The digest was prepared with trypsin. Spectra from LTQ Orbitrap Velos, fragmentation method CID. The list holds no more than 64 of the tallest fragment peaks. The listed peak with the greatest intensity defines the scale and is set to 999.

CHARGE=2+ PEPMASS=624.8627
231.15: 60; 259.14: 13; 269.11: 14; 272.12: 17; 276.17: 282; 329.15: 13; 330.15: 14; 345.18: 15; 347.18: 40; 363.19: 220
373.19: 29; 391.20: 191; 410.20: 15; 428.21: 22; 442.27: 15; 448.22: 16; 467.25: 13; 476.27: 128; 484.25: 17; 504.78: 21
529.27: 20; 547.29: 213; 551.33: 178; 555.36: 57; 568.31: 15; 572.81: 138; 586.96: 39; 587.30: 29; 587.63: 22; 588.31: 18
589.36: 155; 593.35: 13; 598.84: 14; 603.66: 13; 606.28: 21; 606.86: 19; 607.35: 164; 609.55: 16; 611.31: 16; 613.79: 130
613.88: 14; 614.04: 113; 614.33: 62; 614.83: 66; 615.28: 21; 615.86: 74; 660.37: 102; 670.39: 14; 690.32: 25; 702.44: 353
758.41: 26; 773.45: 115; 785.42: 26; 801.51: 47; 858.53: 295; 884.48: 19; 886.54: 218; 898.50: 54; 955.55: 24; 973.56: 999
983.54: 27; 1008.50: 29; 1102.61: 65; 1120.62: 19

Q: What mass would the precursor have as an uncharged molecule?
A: 1247.711 Da, from (m/z − 1.00728) × 2.

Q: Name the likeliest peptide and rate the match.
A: FKDGVLLISEK
Conf.: confident
Other candidates: none in contention

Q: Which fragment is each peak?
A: [(259.14, "b2-NH3+"), (272.12, "int DGV"), (276.17, "b2+"), (345.18, "y3-H2O+"), (363.19, "y3+"), (373.19, "b3-H2O+"), (391.20, "b3+"), (448.22, "b4+"), (476.27, "y4+"), (529.27, "b5-H2O+"), (547.29, "b5+"), (551.33, "y10++"), (589.36, "y5+"), (615.86, "precursor-H2O++"), (660.37, "b6+"), (702.44, "y6+"), (773.45, "b7+"), (801.51, "y7+"), (858.53, "y8+"), (886.54, "b8+"), (1102.61, "b10+")]